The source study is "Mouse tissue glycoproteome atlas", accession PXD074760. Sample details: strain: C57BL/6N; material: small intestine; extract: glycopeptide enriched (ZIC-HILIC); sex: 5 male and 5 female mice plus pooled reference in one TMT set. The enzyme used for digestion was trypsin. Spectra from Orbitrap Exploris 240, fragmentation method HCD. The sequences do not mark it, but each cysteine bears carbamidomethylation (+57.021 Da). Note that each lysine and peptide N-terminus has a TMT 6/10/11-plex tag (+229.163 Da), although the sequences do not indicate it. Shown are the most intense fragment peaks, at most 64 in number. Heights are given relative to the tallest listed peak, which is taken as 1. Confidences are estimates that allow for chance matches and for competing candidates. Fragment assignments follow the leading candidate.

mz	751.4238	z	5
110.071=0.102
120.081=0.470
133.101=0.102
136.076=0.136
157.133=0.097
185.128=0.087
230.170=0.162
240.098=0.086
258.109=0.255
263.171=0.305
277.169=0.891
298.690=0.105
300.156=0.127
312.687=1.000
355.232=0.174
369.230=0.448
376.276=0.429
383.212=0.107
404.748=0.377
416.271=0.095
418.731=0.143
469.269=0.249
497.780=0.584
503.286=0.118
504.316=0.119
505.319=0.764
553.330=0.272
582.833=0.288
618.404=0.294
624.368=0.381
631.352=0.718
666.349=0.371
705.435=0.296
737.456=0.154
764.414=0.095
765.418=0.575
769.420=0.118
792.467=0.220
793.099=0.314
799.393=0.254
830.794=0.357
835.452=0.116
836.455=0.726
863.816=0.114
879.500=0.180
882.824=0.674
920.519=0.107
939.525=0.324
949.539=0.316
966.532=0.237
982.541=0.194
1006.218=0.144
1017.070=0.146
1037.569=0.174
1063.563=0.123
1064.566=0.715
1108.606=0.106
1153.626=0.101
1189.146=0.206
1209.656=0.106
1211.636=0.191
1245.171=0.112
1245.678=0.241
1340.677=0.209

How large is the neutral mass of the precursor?
3752.083 Da, the result of (m/z minus 1.00728) times 5.

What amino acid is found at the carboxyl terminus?
Lysine, symbol K.

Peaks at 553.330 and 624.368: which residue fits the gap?
Subtraction gives 71.038, which matches the residue mass of alanine (A) (71.037).

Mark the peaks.
376.276 is y1 +K, 505.319 is y2 +E, 631.352 is y9++, 1017.070 is y14++, 1153.626 is y16++ +CI, 769.420 is y16+++, 1189.146 is y17++ +A, 793.099 is y17+++, 1245.678 is y18++ +I, 830.794 is y18+++, 863.816 is y19+++ +V, 882.824 is y20+++ +G, 920.519 is y21+++ +L, 939.525 is y22+++ +G, 982.541 is y23+++ +E, 1006.218 is y24+++ +A, 416.271 is b2 +VS, 553.330 is b3 +H, 277.169 is b3++, 624.368 is b4 +A, 312.687 is b4++, 737.456 is b5 +L, 369.230 is b5++, 404.748 is b6++ +A, 469.269 is b7++ +E, 497.780 is b8++ +G, 582.833 is b10++ +LG, 157.133 is int. AL-CO, 185.128 is int. AL, 240.098 is int. AEG-H2O, 258.109 is int. AEG, 300.156 is int. EGL, 110.071 is imm H, 230.170 is cleaved tag

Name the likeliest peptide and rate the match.
1. VSHALAEGLGVIACIGEKLDEREAGITEK (0.98)

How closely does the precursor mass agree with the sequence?
The m/z calculates to 751.4223, so the error is +2.0 ppm.

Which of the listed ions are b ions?
b2, b3, b4, b5, b6, b7, b8 and b10.